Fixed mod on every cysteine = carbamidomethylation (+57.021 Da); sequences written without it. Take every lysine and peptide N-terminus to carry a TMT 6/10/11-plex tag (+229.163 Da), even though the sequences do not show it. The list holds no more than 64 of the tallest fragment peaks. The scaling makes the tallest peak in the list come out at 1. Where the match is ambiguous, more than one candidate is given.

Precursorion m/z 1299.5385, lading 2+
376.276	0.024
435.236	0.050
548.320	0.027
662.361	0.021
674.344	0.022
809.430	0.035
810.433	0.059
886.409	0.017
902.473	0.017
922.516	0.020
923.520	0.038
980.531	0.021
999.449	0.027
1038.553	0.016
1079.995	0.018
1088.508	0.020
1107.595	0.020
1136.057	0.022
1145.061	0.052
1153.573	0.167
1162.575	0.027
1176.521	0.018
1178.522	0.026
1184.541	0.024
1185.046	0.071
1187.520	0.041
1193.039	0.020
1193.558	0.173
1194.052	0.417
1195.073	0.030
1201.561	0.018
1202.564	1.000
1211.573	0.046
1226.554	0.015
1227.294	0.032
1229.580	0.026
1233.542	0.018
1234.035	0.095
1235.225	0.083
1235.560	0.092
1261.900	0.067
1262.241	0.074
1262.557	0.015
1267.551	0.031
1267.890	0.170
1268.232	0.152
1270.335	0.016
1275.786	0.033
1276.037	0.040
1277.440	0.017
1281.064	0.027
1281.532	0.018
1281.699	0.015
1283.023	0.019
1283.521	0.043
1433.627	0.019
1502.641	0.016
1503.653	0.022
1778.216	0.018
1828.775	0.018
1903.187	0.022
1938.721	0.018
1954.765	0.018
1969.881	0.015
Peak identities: 435.236: y3; 548.320: y4; 662.361: y5; 809.430: y6; 922.516: y7; 999.449: b6; 1187.520: y9-NH3; 674.344: b4-H3PO4
Top candidate: NNS(ph)FLNS(ph)NNS(ph)DIFNLPYR (confidence 80%)
Observed mass: 2597.062 Da

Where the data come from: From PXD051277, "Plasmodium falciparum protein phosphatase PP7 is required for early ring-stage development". The sample derives from Plasmodium falciparum 3D7. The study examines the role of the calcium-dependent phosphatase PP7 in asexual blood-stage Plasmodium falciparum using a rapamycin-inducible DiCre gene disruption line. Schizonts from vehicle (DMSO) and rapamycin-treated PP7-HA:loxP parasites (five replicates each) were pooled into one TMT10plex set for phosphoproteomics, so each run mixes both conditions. Sample conditions: strain: 3D7 DiCre PP7-HA:loxP; material: schizonts (saponin-lysed parasite pellet); medium: RPMI 1640 with Albumax II in human erythrocytes; extract: SMOAC phosphopeptide enrichment, basic reversed-phase fractionation; tmt channels: vehicle (DMSO) vs rapamycin-induced PP7 disruption, 5 each; fraction: fraction 4. Proteolysis was carried out with trypsin. Acquisition: CID on Orbitrap Eclipse.